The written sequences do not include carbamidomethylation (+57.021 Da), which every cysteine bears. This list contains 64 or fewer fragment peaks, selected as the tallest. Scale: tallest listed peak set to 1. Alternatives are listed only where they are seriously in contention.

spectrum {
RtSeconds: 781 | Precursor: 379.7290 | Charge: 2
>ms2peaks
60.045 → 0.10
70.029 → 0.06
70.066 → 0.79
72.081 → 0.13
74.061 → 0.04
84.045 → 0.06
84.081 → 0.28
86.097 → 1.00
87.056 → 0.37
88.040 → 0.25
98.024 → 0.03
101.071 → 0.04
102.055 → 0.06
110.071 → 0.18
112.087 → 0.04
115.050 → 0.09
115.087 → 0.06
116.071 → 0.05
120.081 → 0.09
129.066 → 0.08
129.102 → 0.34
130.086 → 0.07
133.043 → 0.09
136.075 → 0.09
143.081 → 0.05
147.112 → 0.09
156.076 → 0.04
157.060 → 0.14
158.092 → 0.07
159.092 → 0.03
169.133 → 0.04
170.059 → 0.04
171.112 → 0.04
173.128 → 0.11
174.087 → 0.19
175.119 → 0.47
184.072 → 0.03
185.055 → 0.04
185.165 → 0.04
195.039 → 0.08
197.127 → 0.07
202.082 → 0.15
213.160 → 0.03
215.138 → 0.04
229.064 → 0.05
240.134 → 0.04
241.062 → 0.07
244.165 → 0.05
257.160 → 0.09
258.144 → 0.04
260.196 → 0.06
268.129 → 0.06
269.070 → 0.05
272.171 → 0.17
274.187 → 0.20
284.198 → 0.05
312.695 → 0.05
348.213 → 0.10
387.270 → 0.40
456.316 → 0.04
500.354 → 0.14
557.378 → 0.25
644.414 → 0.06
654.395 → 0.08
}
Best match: NSGLLVR - 0.99
Monoisotopic mass: 757.4446 Da | Backbone bonds with an ion: 6 of 6 | Source protein: CD27 antigen (CD27, P26842) | Residues: 88-94 | Protein's organism: Homo sapiens | Observed mass: 757.443 Da | Specificity: one end was not made by the enzyme
Marked peaks: 175.12 [y1+], 274.19 [y2+], 387.27 [y3+], 500.35 [y4+], 557.38 [y5+], 644.41 [y6+], 202.08 [b2+], 158.09 [y1-NH3+], 257.16 [y2-NH3+], 184.07 [b2-H2O+], 185.06 [b2-NH3+], 87.06 [a1+], 174.09 [a2+], 171.11 [internal GL], 185.17 [internal LV-CO], 213.16 [internal LV], 240.13 [internal SGL-H2O], 258.14 [internal SGL], 284.20 [internal GLL], 60.05 [imm(S)], 72.08 [imm(V)], 86.10 [imm(L/I)], 112.09 [imm(R-NH3)]

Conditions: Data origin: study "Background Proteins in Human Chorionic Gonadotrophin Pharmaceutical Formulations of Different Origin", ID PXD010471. The analysed material came from Homo sapiens. Enzymatic digestion was performed using trypsin. Measured on Q Exactive (HCD).